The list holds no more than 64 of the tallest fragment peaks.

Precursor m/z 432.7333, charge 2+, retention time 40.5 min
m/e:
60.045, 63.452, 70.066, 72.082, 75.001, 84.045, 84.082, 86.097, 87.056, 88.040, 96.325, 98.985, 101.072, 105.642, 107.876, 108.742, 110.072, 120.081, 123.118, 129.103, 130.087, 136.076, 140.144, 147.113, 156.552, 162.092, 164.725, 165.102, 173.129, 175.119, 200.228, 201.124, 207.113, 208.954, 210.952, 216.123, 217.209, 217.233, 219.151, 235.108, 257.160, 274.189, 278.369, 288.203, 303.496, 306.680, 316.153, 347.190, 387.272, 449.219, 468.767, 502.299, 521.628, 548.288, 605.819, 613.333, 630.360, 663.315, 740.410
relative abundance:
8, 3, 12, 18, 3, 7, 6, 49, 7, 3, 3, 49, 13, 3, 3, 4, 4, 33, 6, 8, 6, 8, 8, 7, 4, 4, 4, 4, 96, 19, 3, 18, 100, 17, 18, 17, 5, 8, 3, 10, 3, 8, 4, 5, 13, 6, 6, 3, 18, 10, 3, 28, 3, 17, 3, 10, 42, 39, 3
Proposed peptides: {"SFQDLVR": "99%"}
Formula: C38H61N11O12
Error: +2.2 ppm
Explained intensity: 45%
Order not shown by the fragments: S1-F2
Annotation: a1 = 60.045; V immonium = 72.082; Q-NH3 immonium = 84.045; L/I immonium = 86.097; D immonium = 88.040; Q immonium = 101.072; F immonium = 120.081; y1 = 175.119; a2 = 207.113; b2 = 235.108; y2-NH3 = 257.160; y2 = 274.189; y5-H2O²⁺ = 306.680; y3 = 387.272; y4 = 502.299; y5-NH3 = 613.333; y5 = 630.360

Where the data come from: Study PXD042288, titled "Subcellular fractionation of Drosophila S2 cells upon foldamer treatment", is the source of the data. Sample from Drosophila melanogaster. Conditions of this sample: material: cultured cells; medium: Schneider's Drosophila medium; time: 48 h. Protease used: trypsin. Instrument: Q Exactive HF (fragmentation by HCD).